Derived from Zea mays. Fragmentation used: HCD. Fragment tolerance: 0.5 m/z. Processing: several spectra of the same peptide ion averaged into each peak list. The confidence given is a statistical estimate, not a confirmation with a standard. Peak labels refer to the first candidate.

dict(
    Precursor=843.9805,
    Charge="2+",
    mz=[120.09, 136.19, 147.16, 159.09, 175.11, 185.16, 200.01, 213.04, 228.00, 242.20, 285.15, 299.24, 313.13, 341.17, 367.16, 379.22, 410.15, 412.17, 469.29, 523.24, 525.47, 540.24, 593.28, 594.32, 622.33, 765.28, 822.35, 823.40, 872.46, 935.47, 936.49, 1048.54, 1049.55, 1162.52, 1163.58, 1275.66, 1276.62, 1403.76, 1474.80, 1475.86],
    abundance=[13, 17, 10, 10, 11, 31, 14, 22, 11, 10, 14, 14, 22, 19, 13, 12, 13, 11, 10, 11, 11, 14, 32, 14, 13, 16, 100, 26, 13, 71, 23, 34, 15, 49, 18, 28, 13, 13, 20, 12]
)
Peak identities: y8 = 822.35, y9 = 935.47, y11 = 1162.52, y10 = 1048.54, y5 = 593.28, a2 = 185.16, y12 = 1275.66, y8 isotope = 823.40, y9 isotope = 936.49, b2 = 213.04, a4 = 313.13, y15 = 1474.80, b4 = 341.17, y11 isotope = 1163.58, y7 = 765.28, y10 isotope = 1049.55, y5 isotope = 594.32, F immonium = 120.09, y12 isotope = 1276.62, b7-NH3 = 622.33, y14 = 1403.76, y15 isotope = 1475.86, y3 = 379.22, b5 = 412.17, y1 = 175.11
Proposed peptide: LVAGALNLIGGDTLFGR [0.99]
Elemental formula: C76H127N21O22
Calculated monoisotopic mass: 1685.9465 Da
Intensity explained: 78%
Order taken from the database: L1-V2, G11-D12, T13-L14, F15-G16